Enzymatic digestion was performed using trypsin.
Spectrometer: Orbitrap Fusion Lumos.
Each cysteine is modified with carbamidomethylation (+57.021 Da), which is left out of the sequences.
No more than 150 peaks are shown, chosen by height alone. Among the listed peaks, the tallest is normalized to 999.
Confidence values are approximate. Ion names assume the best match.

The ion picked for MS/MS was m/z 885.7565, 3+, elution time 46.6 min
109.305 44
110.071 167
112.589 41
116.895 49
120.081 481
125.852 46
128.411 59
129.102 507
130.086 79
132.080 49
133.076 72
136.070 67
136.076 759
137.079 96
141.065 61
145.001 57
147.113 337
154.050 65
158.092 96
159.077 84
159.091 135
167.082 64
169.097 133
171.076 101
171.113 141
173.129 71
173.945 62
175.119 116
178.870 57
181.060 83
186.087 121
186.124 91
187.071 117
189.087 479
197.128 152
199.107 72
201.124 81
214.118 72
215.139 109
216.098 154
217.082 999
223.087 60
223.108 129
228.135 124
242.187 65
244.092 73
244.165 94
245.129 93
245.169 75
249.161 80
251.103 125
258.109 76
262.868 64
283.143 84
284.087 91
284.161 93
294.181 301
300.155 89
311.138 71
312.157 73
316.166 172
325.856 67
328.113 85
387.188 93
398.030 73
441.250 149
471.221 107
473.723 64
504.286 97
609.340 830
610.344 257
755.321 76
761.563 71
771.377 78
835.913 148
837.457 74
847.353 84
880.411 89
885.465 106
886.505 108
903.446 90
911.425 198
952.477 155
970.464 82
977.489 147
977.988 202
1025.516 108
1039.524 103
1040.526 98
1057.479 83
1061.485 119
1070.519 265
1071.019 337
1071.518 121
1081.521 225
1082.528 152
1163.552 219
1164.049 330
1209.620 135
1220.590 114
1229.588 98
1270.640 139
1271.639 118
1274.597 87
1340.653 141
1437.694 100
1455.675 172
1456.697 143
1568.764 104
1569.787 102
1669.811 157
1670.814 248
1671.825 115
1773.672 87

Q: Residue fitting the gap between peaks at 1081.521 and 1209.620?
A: That is a gap of 128.099, so it matches lysine (K) (residue mass 128.095).

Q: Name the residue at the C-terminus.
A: K (lysine).

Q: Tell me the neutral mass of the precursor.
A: The value is 2654.248 Da, the product of (m/z − 1.00728) and 3.

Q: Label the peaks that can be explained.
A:
mz,ion
147.113,y1
294.181,y2
441.250,y3
609.340,y5
837.457,y7
952.477,y8
1081.521,y9
1209.620,y10
1340.653,y11
1455.675,y12
1568.764,y13
1669.811,y14
977.489,y17^2
1070.519,y19^2
1163.552,y21^2
217.082,b2
387.188,b4
129.102,y1-H2O
130.086,y1-NH3
312.157,b3-H2O
755.321,b8-H2O
189.087,a2
158.092,internal AN-CO
159.077,internal GE-CO
169.097,internal PA
171.113,internal LG
173.129,internal VT-CO
186.087,internal AN
186.124,internal NV-CO
187.071,internal GE
197.128,internal VP
201.124,internal VT
214.118,internal NV
215.139,internal TL
244.092,internal GEG
258.109,internal GEA
300.155,internal ELG
316.166,internal PAF
120.081,immonium F
610.344,y5 isotope
977.988,y17^2 isotope
1071.019,y19^2 isotope
1071.518,y19^2 2nd isotope
1082.528,y9 isotope
1164.049,y21^2 isotope
1670.814,y14 isotope
1671.825,y14 2nd isotope

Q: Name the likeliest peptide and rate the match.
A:
* SELGEGEANVTLDMKEDEVPAFFK	99%

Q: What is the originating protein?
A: Uncharacterized protein (CTI16_00195, A0AAJ3RGZ3), residues 280 to 303; it is shared, with other genes numbering 4.